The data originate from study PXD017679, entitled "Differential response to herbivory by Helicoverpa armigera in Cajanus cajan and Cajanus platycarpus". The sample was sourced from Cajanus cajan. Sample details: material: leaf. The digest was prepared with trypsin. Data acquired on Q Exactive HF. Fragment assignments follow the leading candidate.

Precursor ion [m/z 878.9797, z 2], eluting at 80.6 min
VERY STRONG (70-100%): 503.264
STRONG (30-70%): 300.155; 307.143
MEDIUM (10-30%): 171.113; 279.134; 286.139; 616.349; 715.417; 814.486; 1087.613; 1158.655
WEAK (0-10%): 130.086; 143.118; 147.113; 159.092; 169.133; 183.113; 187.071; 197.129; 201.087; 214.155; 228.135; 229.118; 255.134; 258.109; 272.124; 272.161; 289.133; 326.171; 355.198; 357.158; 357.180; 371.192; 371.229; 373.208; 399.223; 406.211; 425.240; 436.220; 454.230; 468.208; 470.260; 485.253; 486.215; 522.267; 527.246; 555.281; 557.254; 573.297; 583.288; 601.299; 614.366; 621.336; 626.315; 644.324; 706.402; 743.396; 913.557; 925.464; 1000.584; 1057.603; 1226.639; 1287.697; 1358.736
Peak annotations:
ion	m/z
y4	503.26
y2	307.14
b3	300.16
y5	616.35
b2	171.11
internal GEV	286.14
y7	814.49
y11	1158.66
y6	715.42
y10	1087.61
internal GE	187.07
y12	1287.70
y13	1358.74
internal AE	201.09
internal VAEA	371.19
a4	371.23
y9	1000.58
internal PVC[Carbamidomethyl]	357.16
b4	399.22
internal PV	197.13
y8	913.56
y2-18	289.13
y3	406.21
a3	272.16
internal SSVV	373.21
internal EV	229.12
y1	147.11
internal AEA	272.12
internal PV-28	169.13
a2	143.12
b5	470.26
y4-18	485.25
b10-18	925.46
y1-17	130.09
Likeliest peptide: IGEVAEASSVVVLPVC[Carbamidomethyl]K
Conf.: confident, 99%
Could also be: -
Molecular formula: C77H133N19O25S; Matched intensity: 74%; Bond coverage: 15 of 16; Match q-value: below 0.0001; From protein: Rubisco accumulation factor 1 C-terminal domain-containing protein (KK1_007210, A0A151U5E2); Protein positions: 92-108; Protein's organism: Cajanus cajan; Measured neutral mass: 1755.945 Da; Order not shown by the fragments: I1-G2